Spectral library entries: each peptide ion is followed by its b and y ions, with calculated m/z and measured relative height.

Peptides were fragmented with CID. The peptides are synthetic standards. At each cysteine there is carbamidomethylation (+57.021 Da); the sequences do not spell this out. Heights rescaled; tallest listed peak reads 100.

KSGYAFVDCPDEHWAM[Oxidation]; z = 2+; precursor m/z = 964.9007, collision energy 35
mass:423.170, ab:7.53, ion:y3
mass:436.219, ab:2.48, ion:b4
mass:507.256, ab:7.31, ion:b5
mass:560.229, ab:8.16, ion:y4
mass:563.255, ab:0.53, ion:b10++
mass:588.708, ab:0.37, ion:y9++
mass:638.242, ab:3.22, ion:y10++
mass:654.325, ab:12.06, ion:b6
mass:685.290, ab:4.86, ion:b12++
mass:689.271, ab:12.54, ion:y5
mass:747.295, ab:0.34, ion:y12++
mass:753.393, ab:41.09, ion:b7
mass:753.820, ab:41.09, ion:b13++
mass:804.298, ab:3.97, ion:y6
mass:828.827, ab:0.61, ion:y13++
mass:846.859, ab:57.32, ion:b14++
mass:857.337, ab:3.41, ion:y14++
mass:868.420, ab:76.95, ion:b8
mass:882.378, ab:98.78, ion:b15++
mass:901.351, ab:100.00, ion:y7
mass:1028.451, ab:18.44, ion:b9
mass:1061.381, ab:44.46, ion:y8
mass:1125.503, ab:1.34, ion:b10
mass:1176.408, ab:29.42, ion:y9
mass:1240.530, ab:34.91, ion:b11
mass:1275.477, ab:16.36, ion:y10
mass:1369.573, ab:13.17, ion:b12
mass:1422.545, ab:11.85, ion:y11
mass:1493.582, ab:5.42, ion:y12
mass:1506.632, ab:20.94, ion:b13
mass:1656.646, ab:0.52, ion:y13
mass:1692.711, ab:2.61, ion:b14
mass:1713.667, ab:2.35, ion:y14
mass:1763.748, ab:0.73, ion:b15
mass:1800.699, ab:1.36, ion:y15

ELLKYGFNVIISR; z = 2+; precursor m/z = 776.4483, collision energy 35
mass:243.134, ab:5.08, ion:b2
mass:262.151, ab:2.66, ion:y2
mass:351.219, ab:0.10, ion:y6++
mass:356.218, ab:3.73, ion:b3
mass:375.235, ab:5.44, ion:y3
mass:426.237, ab:0.30, ion:b7++
mass:483.258, ab:0.27, ion:b8++
mass:484.313, ab:3.70, ion:b4
mass:488.319, ab:8.54, ion:y4
mass:532.792, ab:0.42, ion:b9++
mass:534.795, ab:0.40, ion:y9++
mass:587.388, ab:3.72, ion:y5
mass:589.334, ab:0.48, ion:b10++
mass:598.843, ab:30.32, ion:y10++
mass:645.876, ab:1.51, ion:b11++
mass:647.376, ab:13.35, ion:b5
mass:655.385, ab:23.38, ion:y11++
mass:689.392, ab:0.53, ion:b12++
mass:701.430, ab:7.86, ion:y6
mass:704.398, ab:2.97, ion:b6
mass:711.927, ab:6.99, ion:y12++
mass:848.499, ab:10.45, ion:y7
mass:851.466, ab:1.57, ion:b7
mass:905.520, ab:73.68, ion:y8
mass:965.509, ab:0.82, ion:b8
mass:1064.578, ab:2.79, ion:b9
mass:1068.584, ab:100.00, ion:y9
mass:1177.662, ab:2.82, ion:b10
mass:1196.679, ab:11.08, ion:y10
mass:1290.746, ab:1.78, ion:b11
mass:1309.763, ab:2.49, ion:y11
mass:1377.778, ab:1.55, ion:b12

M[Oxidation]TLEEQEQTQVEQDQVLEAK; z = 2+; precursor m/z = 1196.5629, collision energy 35
mass:347.193, ab:3.59, ion:y3
mass:362.174, ab:1.14, ion:b3
mass:460.277, ab:13.88, ion:y4
mass:491.217, ab:2.97, ion:b4
mass:559.345, ab:8.35, ion:y5
mass:579.804, ab:0.23, ion:y10++
mass:620.260, ab:3.88, ion:b5
mass:687.404, ab:12.13, ion:y6
mass:694.357, ab:1.00, ion:y12++
mass:748.318, ab:7.92, ion:b6
mass:758.386, ab:0.72, ion:y13++
mass:802.430, ab:23.66, ion:y7
mass:877.361, ab:13.68, ion:b7
mass:886.937, ab:1.98, ion:y15++
mass:930.489, ab:31.96, ion:y8
mass:951.458, ab:1.91, ion:y16++
mass:1005.419, ab:18.54, ion:b8
mass:1015.979, ab:2.13, ion:y17++
mass:1059.532, ab:100.00, ion:y9
mass:1072.521, ab:7.82, ion:y18++
mass:1106.467, ab:19.29, ion:b9
mass:1158.600, ab:62.84, ion:y10
mass:1234.526, ab:18.87, ion:b10
mass:1286.659, ab:35.77, ion:y11
mass:1333.594, ab:40.67, ion:b11
mass:1387.706, ab:59.57, ion:y12
mass:1462.637, ab:17.72, ion:b12
mass:1515.765, ab:31.71, ion:y13
mass:1590.695, ab:7.26, ion:b13
mass:1644.807, ab:27.51, ion:y14
mass:1705.722, ab:10.78, ion:b14
mass:1772.866, ab:8.60, ion:y15
mass:1833.781, ab:7.04, ion:b15
mass:1901.909, ab:13.24, ion:y16
mass:1932.849, ab:18.64, ion:b16

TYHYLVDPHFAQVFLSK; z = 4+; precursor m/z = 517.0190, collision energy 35
mass:147.113, ab:0.07, ion:y1
mass:174.118, ab:0.11, ion:y3++
mass:234.145, ab:0.91, ion:y2
mass:247.652, ab:1.68, ion:y4++
mass:265.118, ab:0.14, ion:b2
mass:283.124, ab:0.12, ion:b4++
mass:297.186, ab:0.56, ion:y5++
mass:339.666, ab:1.82, ion:b5++
mass:347.229, ab:5.50, ion:y3
mass:359.534, ab:0.06, ion:y9+++
mass:361.216, ab:0.06, ion:y6++
mass:376.182, ab:0.77, ion:b9+++
mass:389.200, ab:2.35, ion:b6++
mass:391.885, ab:1.01, ion:y10+++
mass:402.177, ab:0.68, ion:b3
mass:425.205, ab:0.92, ion:b10+++
mass:430.228, ab:0.91, ion:y11+++
mass:446.714, ab:66.36, ion:b7++
mass:448.884, ab:1.08, ion:b11+++
mass:463.250, ab:0.90, ion:y12+++
mass:470.269, ab:0.96, ion:y8++
mass:491.570, ab:4.24, ion:b12+++
mass:494.297, ab:9.67, ion:y4
mass:495.240, ab:3.03, ion:b8++
mass:500.945, ab:0.47, ion:y13+++
mass:524.593, ab:0.21, ion:b13+++
mass:538.798, ab:2.24, ion:y9++
mass:563.769, ab:0.91, ion:b9++
mass:565.241, ab:0.68, ion:b4
mass:573.616, ab:0.36, ion:b14+++
mass:587.324, ab:100.00, ion:y10++
mass:593.366, ab:3.52, ion:y5
mass:600.986, ab:1.61, ion:y15+++
mass:611.310, ab:0.17, ion:b15+++
mass:637.304, ab:0.49, ion:b10++
mass:644.838, ab:5.50, ion:y11++
mass:655.340, ab:2.00, ion:y16+++
mass:672.822, ab:1.54, ion:b11++
mass:678.325, ab:4.45, ion:b5
mass:694.372, ab:4.75, ion:y12++
mass:721.424, ab:0.51, ion:y6
mass:736.852, ab:14.92, ion:b12++
mass:777.393, ab:1.65, ion:b6
mass:786.386, ab:12.25, ion:b13++
mass:792.461, ab:0.97, ion:y7
mass:832.446, ab:0.16, ion:y14++
mass:859.920, ab:1.20, ion:b14++
mass:892.420, ab:2.51, ion:b7
mass:916.462, ab:0.04, ion:b15++
mass:939.530, ab:1.02, ion:y8
mass:989.473, ab:0.04, ion:b8
mass:1076.589, ab:0.02, ion:y9
mass:1126.532, ab:0.02, ion:b9
mass:1273.600, ab:0.02, ion:b10
mass:1344.637, ab:0.02, ion:b11

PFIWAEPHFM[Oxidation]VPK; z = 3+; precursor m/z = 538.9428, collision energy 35
mass:244.166, ab:3.82, ion:y2
mass:245.128, ab:24.39, ion:b2
mass:343.234, ab:1.22, ion:y3
mass:358.213, ab:8.62, ion:b3
mass:387.702, ab:5.01, ion:y6++
mass:436.228, ab:72.51, ion:y7++
mass:489.745, ab:3.07, ion:b8++
mass:490.269, ab:2.69, ion:y4
mass:544.292, ab:1.22, ion:b4
mass:563.279, ab:0.61, ion:b9++
mass:615.329, ab:3.71, ion:b5
mass:629.308, ab:38.53, ion:y10++
mass:636.797, ab:2.22, ion:b10++
mass:637.338, ab:8.17, ion:y5
mass:685.850, ab:100.00, ion:y11++
mass:744.372, ab:19.97, ion:b6
mass:759.384, ab:23.41, ion:y12++
mass:774.397, ab:1.83, ion:y6
mass:841.424, ab:0.59, ion:b7
mass:871.449, ab:14.70, ion:y7
mass:1000.492, ab:2.95, ion:y8
mass:1071.529, ab:3.38, ion:y9
mass:1257.609, ab:0.32, ion:y10

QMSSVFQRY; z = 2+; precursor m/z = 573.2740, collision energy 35
mass:182.081, ab:3.10, ion:y1
mass:260.106, ab:7.50, ion:b2
mass:338.182, ab:26.90, ion:y2
mass:347.138, ab:2.16, ion:b3
mass:356.692, ab:0.54, ion:y5++
mass:400.208, ab:3.05, ion:y6++
mass:434.170, ab:1.20, ion:b4
mass:443.725, ab:7.77, ion:y7++
mass:466.241, ab:28.32, ion:y3
mass:482.737, ab:9.84, ion:b8++
mass:533.239, ab:5.29, ion:b5
mass:613.309, ab:100.00, ion:y4
mass:680.307, ab:1.67, ion:b6
mass:712.378, ab:12.57, ion:y5
mass:799.410, ab:8.95, ion:y6
mass:808.366, ab:1.13, ion:b7
mass:886.442, ab:23.63, ion:y7
mass:964.467, ab:0.84, ion:b8
mass:1017.482, ab:0.56, ion:y8

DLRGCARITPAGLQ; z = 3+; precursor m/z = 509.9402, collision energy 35
mass:147.076, ab:13.28, ion:y1
mass:193.113, ab:0.03, ion:b3++
mass:229.118, ab:2.64, ion:b2
mass:260.160, ab:5.04, ion:y2
mass:317.182, ab:4.37, ion:y3
mass:337.158, ab:0.04, ion:b6++
mass:385.219, ab:0.13, ion:b3
mass:388.219, ab:0.29, ion:y4
mass:415.208, ab:0.98, ion:b7++
mass:428.256, ab:0.31, ion:y8++
mass:442.241, ab:0.42, ion:b4
mass:471.751, ab:4.84, ion:b8++
mass:485.272, ab:8.56, ion:y5
mass:522.274, ab:18.82, ion:b9++
mass:572.301, ab:0.29, ion:y11++
mass:586.320, ab:0.46, ion:y6
mass:602.271, ab:0.36, ion:b5
mass:606.319, ab:19.67, ion:b11++
mass:634.830, ab:100.00, ion:b12++
mass:673.309, ab:0.28, ion:b6
mass:699.404, ab:0.92, ion:y7
mass:855.505, ab:0.06, ion:y8
mass:942.494, ab:0.04, ion:b8
mass:1086.572, ab:0.02, ion:y10

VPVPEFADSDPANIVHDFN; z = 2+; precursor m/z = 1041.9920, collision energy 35
mass:296.197, ab:0.71, ion:b3
mass:393.250, ab:0.90, ion:b4
mass:395.156, ab:0.52, ion:y3
mass:522.292, ab:2.77, ion:b5
mass:532.215, ab:18.46, ion:y4
mass:571.267, ab:0.63, ion:y10++
mass:631.283, ab:11.61, ion:y5
mass:669.361, ab:3.39, ion:b6
mass:672.297, ab:0.55, ion:y12++
mass:707.815, ab:0.76, ion:y13++
mass:740.398, ab:4.93, ion:b7
mass:744.367, ab:8.58, ion:y6
mass:781.350, ab:1.59, ion:y14++
mass:844.918, ab:14.73, ion:b16++
mass:855.425, ab:22.11, ion:b8
mass:858.410, ab:5.69, ion:y7
mass:894.397, ab:100.00, ion:y16++
mass:902.431, ab:36.96, ion:b17++
mass:929.448, ab:1.48, ion:y8
mass:942.457, ab:2.72, ion:b9
mass:943.931, ab:7.32, ion:y17++
mass:975.965, ab:37.21, ion:b18++
mass:992.458, ab:11.51, ion:y18++
mass:1026.500, ab:60.55, ion:y9
mass:1057.484, ab:55.86, ion:b10
mass:1141.527, ab:6.41, ion:y10
mass:1154.536, ab:0.53, ion:b11
mass:1225.573, ab:3.61, ion:b12
mass:1228.559, ab:21.44, ion:y11
mass:1339.616, ab:4.89, ion:b13
mass:1343.586, ab:9.51, ion:y12
mass:1414.623, ab:9.39, ion:y13
mass:1452.701, ab:12.17, ion:b14
mass:1551.769, ab:16.76, ion:b15
mass:1561.692, ab:7.31, ion:y14
mass:1688.828, ab:0.76, ion:b16
mass:1690.734, ab:1.85, ion:y15
mass:1787.787, ab:18.86, ion:y16
mass:1803.855, ab:0.32, ion:b17
mass:1886.856, ab:3.30, ion:y17
mass:1983.908, ab:0.04, ion:y18

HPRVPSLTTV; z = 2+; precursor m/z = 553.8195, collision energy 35
mass:219.134, ab:12.63, ion:y2
mass:235.119, ab:8.38, ion:b2
mass:294.174, ab:10.33, ion:b5++
mass:320.182, ab:6.18, ion:y3
mass:391.220, ab:5.38, ion:b3
mass:394.232, ab:9.53, ion:b7++
mass:433.266, ab:2.41, ion:y4
mass:444.756, ab:40.80, ion:b8++
mass:485.290, ab:38.96, ion:y9++
mass:490.288, ab:23.22, ion:b4
mass:495.280, ab:100.00, ion:b9++
mass:520.298, ab:5.80, ion:y5
mass:587.341, ab:1.91, ion:b5
mass:617.350, ab:9.86, ion:y6
mass:674.373, ab:4.17, ion:b6
mass:716.419, ab:6.82, ion:y7
mass:787.457, ab:22.18, ion:b7
mass:872.520, ab:12.29, ion:y8
mass:888.505, ab:15.44, ion:b8
mass:969.573, ab:37.87, ion:y9
mass:989.553, ab:5.06, ion:b9

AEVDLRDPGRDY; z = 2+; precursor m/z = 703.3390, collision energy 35
mass:201.087, ab:0.22, ion:b2
mass:297.108, ab:0.39, ion:y2
mass:300.155, ab:0.20, ion:b3
mass:415.182, ab:1.54, ion:b4
mass:439.709, ab:0.37, ion:y7++
mass:453.209, ab:0.13, ion:y3
mass:477.238, ab:0.13, ion:b9++
mass:496.251, ab:22.90, ion:y8++
mass:510.231, ab:0.19, ion:y4
mass:528.266, ab:0.12, ion:b5
mass:553.765, ab:0.39, ion:y9++
mass:555.289, ab:0.99, ion:b10++
mass:603.299, ab:8.97, ion:y10++
mass:607.283, ab:100.00, ion:y5
mass:612.802, ab:9.64, ion:b11++
mass:684.367, ab:1.24, ion:b6
mass:722.310, ab:0.62, ion:y6
mass:799.394, ab:92.14, ion:b7
mass:896.447, ab:0.10, ion:b8
mass:953.469, ab:0.25, ion:b9
mass:991.496, ab:0.11, ion:y8
mass:1106.522, ab:0.03, ion:y9
mass:1109.570, ab:0.05, ion:b10
mass:1205.591, ab:0.51, ion:y10
mass:1224.597, ab:0.09, ion:b11

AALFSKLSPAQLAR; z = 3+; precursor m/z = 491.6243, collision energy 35
mass:143.081, ab:2.11, ion:b2
mass:175.119, ab:1.25, ion:y1
mass:180.124, ab:0.54, ion:y3++
mass:244.153, ab:1.83, ion:y4++
mass:246.156, ab:3.06, ion:y2
mass:256.166, ab:11.88, ion:b3
mass:328.198, ab:35.60, ion:y6++
mass:359.240, ab:7.86, ion:y3
mass:366.226, ab:1.02, ion:b7++
mass:371.714, ab:7.95, ion:y7++
mass:403.234, ab:7.10, ion:b4
mass:409.742, ab:5.50, ion:b8++
mass:428.256, ab:5.75, ion:y8++
mass:458.269, ab:4.59, ion:b9++
mass:487.299, ab:2.70, ion:y4
mass:490.266, ab:0.05, ion:b5
mass:492.303, ab:0.14, ion:y9++
mass:535.819, ab:44.82, ion:y10++
mass:557.816, ab:8.61, ion:b11++
mass:558.336, ab:8.61, ion:y5
mass:609.354, ab:100.00, ion:y11++
mass:614.358, ab:4.23, ion:b12++
mass:618.361, ab:1.47, ion:b6
mass:649.877, ab:1.19, ion:b13++
mass:655.389, ab:12.67, ion:y6
mass:665.896, ab:84.81, ion:y12++
mass:701.414, ab:3.08, ion:y13++
mass:731.445, ab:4.29, ion:b7
mass:742.421, ab:2.10, ion:y7
mass:818.477, ab:12.82, ion:b8
mass:855.505, ab:0.86, ion:y8
mass:915.530, ab:0.14, ion:b9
mass:986.567, ab:0.68, ion:b10
mass:1114.625, ab:0.06, ion:b11

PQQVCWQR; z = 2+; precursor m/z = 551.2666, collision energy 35
mass:175.119, ab:3.72, ion:y1
mass:226.119, ab:33.84, ion:b2
mass:303.178, ab:7.56, ion:y2
mass:325.147, ab:0.81, ion:y4++
mass:354.177, ab:22.71, ion:b3
mass:374.682, ab:1.31, ion:y5++
mass:438.711, ab:0.97, ion:y6++
mass:453.246, ab:14.65, ion:b4
mass:489.257, ab:13.82, ion:y3
mass:502.740, ab:5.80, ion:y7++
mass:613.276, ab:4.36, ion:b5
mass:649.287, ab:41.82, ion:y4
mass:748.356, ab:41.33, ion:y5
mass:799.356, ab:3.32, ion:b6
mass:876.414, ab:100.00, ion:y6
mass:927.414, ab:4.69, ion:b7
mass:1004.473, ab:6.66, ion:y7

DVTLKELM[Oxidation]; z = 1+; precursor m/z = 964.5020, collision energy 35
mass:279.137, ab:0.57, ion:y2
mass:316.150, ab:5.16, ion:b3
mass:408.180, ab:0.82, ion:y3
mass:429.234, ab:11.95, ion:b4
mass:536.275, ab:19.60, ion:y4
mass:557.329, ab:9.53, ion:b5
mass:649.359, ab:14.71, ion:y5
mass:686.372, ab:70.36, ion:b6
mass:750.407, ab:20.37, ion:y6
mass:799.456, ab:100.00, ion:b7
mass:849.475, ab:18.43, ion:y7